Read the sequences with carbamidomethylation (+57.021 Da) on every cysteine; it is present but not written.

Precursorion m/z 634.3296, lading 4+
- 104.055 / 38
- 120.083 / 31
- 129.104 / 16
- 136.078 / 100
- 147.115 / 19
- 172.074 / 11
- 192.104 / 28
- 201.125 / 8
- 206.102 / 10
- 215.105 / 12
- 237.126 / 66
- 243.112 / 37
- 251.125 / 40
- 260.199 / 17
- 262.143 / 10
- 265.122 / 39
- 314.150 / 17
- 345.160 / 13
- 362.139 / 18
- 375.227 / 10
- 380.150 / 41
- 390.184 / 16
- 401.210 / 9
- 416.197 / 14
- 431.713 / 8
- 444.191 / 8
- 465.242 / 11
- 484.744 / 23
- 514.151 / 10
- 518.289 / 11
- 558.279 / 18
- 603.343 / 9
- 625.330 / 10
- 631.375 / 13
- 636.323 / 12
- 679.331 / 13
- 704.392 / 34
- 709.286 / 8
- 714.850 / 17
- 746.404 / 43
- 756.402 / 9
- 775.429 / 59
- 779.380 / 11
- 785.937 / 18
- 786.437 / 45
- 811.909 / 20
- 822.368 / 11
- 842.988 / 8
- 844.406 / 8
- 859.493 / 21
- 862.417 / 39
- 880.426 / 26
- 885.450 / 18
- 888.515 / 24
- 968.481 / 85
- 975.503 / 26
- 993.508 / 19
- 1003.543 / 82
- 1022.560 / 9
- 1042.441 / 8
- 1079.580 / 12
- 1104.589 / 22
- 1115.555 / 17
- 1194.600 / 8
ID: ENIHDGLTIIAGNAFPDTHEEIK 99%
Mods: none
Intensity explained: 33%
Species: Carnobacterium maltaromaticum
Measured neutral mass: 2533.289 Da
Explained peaks:
147.115	y1+
260.199	y2+
518.289	y4+
756.402	y6+
968.481	y8+
484.744	y8++
1115.555	y9+
558.279	y9++
679.331	y12++
714.850	y13++
779.380	b7+
880.426	b8+
993.508	b9+
1194.600	b22++
129.104	y1-H2O+
862.417	b8-H2O+
431.713	b8-H2O++
975.503	b9-H2O+
243.112	internal-AGN
314.150	internal-AGNA
390.184	internal-GNAF
709.286	internal-PDTHEE
120.083	immonium F

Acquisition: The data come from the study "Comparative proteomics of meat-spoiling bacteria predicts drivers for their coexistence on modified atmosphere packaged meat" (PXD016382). Conditions of this sample: material: bacterial cells; medium: meat simulation medium; time: exponential growth phase. Digestion enzyme: trypsin. Precursors were fragmented using HCD; instrument: Q Exactive HF-X.